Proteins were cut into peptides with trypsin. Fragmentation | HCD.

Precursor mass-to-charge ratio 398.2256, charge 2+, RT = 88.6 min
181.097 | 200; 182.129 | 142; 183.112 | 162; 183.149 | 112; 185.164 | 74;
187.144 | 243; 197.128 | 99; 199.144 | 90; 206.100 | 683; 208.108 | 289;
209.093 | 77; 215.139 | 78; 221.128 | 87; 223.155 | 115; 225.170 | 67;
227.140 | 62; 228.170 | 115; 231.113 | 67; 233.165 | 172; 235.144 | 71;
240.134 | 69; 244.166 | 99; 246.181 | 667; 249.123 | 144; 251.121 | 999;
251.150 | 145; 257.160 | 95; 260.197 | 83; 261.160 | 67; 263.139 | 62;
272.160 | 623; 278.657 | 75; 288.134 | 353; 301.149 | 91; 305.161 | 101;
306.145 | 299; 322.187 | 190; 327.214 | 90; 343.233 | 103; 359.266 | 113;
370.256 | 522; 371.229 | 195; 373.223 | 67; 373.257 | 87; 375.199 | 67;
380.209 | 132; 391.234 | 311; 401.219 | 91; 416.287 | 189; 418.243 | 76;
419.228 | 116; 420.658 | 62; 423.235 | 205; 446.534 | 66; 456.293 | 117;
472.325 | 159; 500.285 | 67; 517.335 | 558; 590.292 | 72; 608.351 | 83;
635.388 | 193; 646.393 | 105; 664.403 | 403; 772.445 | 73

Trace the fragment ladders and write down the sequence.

Charge 2+ and m/z 398.2256 put the neutral mass of the precursor at 794.437 Da.

y ions read from the C-terminal end; the starting point is water plus a proton (19.018):
y2 246.181: +227.163 = a gap that may be K + V (this step gives no order)
y3 359.266: +113.085 = L/I
y4 416.287: +57.021 = G
y5 517.335: +101.048 = T
y6 664.403: +147.068 = F
MH+ - last y ion: 131.04 = M

So far the sequence reads MFTGL<gap 227.163>, with masses in place of the unread parts. L is written for L/I.

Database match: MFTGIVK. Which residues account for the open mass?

VK accounts for the 227.163 gap (calc. 227.163).
The whole peptide comes to 794.436 Da, against 794.437 measured.

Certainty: 0.99
Matched peaks: y2-H2O (228.170), y2 (246.181), a2 (251.121), internal TGI (272.160), internal FTG-H2O (288.134), internal FTG (306.145), y3 (359.266), internal TGIV (371.229), y4 (416.287), internal FTGI (419.228), y5 (517.335), y6-H2O (646.393), y6 (664.403)